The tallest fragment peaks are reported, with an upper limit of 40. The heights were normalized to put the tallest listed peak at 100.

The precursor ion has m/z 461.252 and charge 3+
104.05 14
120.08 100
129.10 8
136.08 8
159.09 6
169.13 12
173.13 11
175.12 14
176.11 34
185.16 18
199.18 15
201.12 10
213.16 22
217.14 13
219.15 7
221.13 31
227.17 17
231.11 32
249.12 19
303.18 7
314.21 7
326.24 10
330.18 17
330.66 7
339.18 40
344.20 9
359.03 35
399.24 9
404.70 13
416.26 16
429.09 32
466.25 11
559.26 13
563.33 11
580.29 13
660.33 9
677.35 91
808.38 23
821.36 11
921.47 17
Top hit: FTVLLMPNGPHR [99%]
Formula: C63H100N18O15S
Calculated monoisotopic mass: 1380.7336 Da
Share of listed intensity explained: 71%
Cleavages seen: 7 of 11
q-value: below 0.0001
Organism: Nezara viridula
Measured neutral mass: 1380.734 Da
Stretches of unproven order: F1-T2, V3-L4, G9-H11
Identified fragments:
mz,ion
104.05,immonium M
120.08,immonium F
173.13,TV-CO internal
175.12,y1
185.16,VL-CO internal
199.18,LL-CO internal
201.12,TV internal
213.16,VL internal
221.13,a2
227.17,LL internal
231.11,b2-H2O
249.12,b2
314.21,TVL internal
326.24,VLL internal
330.18,b3-H2O
330.66,y6-NH3^2
339.18,y6^2
404.70,y7^2
466.25,y4
580.29,y5
660.33,y6-NH3
677.35,y6
808.38,y7
921.47,y8

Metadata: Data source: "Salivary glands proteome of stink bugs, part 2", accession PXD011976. Derived from Nezara viridula. Conditions of this sample: material: salivary glands; sex and stage: mature female; extract: soluble protein extract, trypsin digest. The proteins underwent trypsin digestion. MS/MS acquired on Q Exactive Plus.